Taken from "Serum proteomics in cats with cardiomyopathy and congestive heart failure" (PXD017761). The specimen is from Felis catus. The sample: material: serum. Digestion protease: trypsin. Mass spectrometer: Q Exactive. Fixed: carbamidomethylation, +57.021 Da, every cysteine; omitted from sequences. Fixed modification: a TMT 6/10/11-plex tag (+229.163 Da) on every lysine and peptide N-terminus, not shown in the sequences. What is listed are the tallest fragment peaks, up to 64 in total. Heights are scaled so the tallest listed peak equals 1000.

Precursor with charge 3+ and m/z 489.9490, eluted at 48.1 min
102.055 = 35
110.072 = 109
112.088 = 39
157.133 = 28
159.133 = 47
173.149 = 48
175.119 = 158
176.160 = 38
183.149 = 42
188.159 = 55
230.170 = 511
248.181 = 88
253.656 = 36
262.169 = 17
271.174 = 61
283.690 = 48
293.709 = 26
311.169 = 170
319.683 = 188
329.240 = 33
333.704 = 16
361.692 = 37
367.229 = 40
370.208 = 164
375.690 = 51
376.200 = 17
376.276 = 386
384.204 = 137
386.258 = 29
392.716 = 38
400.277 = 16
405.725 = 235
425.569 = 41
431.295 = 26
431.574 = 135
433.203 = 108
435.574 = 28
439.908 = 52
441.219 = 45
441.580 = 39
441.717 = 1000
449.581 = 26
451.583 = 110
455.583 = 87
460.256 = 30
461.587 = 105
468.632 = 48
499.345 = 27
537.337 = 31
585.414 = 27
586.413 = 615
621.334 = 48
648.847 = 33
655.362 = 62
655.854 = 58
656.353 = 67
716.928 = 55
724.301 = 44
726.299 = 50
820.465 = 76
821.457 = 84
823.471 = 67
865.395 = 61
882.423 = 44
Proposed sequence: HRDEDPLK
Confidence: high, 98%
Modifications: only the fixed ones
Calculated monoisotopic mass: 1466.8247 Da
Precursor error: +0.3 ppm
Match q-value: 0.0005
Protein match: Complement C5 (C5, A0ABI7X0N2)
Location: 739-746
Stretches of unproven order: P6-L7
Fragment annotation:
E immonium	102.055
H immonium	110.072
R-17 immonium	112.088
intact tag	230.170
b2-17^2	253.656
b2^2	262.169
y3^2	293.709
b3-17^2	311.169
b3^2	319.683
b1	367.229
b4-17^2	375.690
y1	376.276
b4^2	384.204
b5-17^2	433.203
b5^2	441.717
y3	586.413
b3-17	621.334
b5-17	865.395
b5	882.423